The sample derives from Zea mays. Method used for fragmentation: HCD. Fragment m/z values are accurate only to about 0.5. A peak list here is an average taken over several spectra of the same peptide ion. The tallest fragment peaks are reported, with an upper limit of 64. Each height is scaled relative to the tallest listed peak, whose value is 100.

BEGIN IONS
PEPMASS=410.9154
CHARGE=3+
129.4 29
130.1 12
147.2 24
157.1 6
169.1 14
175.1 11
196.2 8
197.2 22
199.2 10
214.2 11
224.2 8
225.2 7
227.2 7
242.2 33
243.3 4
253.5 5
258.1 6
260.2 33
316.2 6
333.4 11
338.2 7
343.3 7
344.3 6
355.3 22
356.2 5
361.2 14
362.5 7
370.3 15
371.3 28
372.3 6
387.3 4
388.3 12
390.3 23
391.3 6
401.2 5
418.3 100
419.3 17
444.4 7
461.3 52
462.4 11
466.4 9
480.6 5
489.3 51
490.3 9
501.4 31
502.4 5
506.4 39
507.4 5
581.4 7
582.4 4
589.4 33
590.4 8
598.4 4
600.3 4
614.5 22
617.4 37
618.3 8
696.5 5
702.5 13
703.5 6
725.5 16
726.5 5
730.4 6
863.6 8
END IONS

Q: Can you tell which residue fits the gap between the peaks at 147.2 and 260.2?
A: The match is leucine or isoleucine (L/I): gap 113.0, residue mass 113.1.

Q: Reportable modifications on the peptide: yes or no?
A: None to report.

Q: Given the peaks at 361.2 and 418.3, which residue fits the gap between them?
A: It works out to 57.1, which fits glycine (G) (residue mass 57.0).

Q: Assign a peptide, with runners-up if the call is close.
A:
1) RGFGAQLLQLK [0.99]

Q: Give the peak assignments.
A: {"130.1": "y1-NH3", "147.2": "y1", "196.2": "b2-H2O", "197.2": "b2-NH3", "214.2": "b2", "242.2": "y2-H2O", "260.2": "y2", "333.4": "a3", "343.3": "b3-H2O", "361.2": "b3", "370.3": "y3-H2O", "371.3": "y3-NH3", "372.3": "y3-NH3 M+1", "388.3": "y3", "390.3": "a4", "401.2": "b4-NH3", "418.3": "b4", "419.3": "b4 M+1", "489.3": "b5", "490.3": "b5 M+1", "501.4": "y4", "502.4": "y4 M+1", "600.3": "b6-NH3", "614.5": "y5", "617.4": "b6", "618.3": "b6 M+1", "725.5": "y6-NH3", "726.5": "y6-NH3 M+1", "730.4": "b7"}

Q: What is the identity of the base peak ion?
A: m/z 418.3 is labelled b4, which refers to the first 4 residues (RGFG), charge 1+.

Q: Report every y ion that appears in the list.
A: y1, y2, y3, y4 and y5.

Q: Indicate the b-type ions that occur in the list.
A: b2, b3, b4, b5, b6 and b7.